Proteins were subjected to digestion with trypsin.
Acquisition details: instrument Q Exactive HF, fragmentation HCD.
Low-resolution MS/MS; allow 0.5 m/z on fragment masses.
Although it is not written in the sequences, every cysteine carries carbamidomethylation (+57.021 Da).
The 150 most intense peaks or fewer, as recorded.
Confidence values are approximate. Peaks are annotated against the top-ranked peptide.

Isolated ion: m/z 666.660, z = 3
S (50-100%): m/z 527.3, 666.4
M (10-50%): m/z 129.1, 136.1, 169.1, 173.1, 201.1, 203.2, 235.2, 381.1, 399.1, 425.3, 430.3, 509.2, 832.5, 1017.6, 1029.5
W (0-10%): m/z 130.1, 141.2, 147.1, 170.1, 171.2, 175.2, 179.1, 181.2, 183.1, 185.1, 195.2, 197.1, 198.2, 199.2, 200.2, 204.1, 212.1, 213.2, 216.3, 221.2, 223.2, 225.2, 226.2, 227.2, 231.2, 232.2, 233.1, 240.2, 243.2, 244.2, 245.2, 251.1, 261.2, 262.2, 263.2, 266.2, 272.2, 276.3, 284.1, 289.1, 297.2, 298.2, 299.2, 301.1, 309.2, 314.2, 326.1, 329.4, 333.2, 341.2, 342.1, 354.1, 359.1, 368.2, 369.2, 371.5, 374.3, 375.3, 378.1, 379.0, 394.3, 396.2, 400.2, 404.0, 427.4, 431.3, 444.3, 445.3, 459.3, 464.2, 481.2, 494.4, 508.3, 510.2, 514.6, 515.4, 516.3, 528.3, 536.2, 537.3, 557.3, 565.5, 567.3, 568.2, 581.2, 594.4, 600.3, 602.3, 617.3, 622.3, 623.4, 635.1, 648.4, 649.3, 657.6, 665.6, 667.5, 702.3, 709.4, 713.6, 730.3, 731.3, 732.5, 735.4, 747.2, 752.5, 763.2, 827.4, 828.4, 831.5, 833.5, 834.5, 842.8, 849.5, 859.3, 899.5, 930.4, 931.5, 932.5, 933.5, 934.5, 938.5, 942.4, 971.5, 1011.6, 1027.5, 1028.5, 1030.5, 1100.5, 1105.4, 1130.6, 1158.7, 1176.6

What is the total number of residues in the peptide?
Number of residues: 18.

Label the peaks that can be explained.
- imm. Y, 136.1
- y1, 147.1
- a2, 173.1
- b2-H2O, 183.1
- b2, 201.1
- y2-H2O, 244.2
- y2, 262.2
- b3, 314.2
- y3, 333.2
- y4, 430.3
- y4+i, 431.3
- y5, 527.3
- y5+i, 528.3
- b7, 709.4
- y7, 827.4
- y7+i, 828.4
- y16²⁺, 899.5
- y8, 942.4
- y9, 1105.4
- y10, 1176.6

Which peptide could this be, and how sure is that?
SLLSGNHIAYDYHPPADK
Probability: 99%

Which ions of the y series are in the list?
y1, y2, y3, y4, y5, y7, y8, y9, y10 and y16.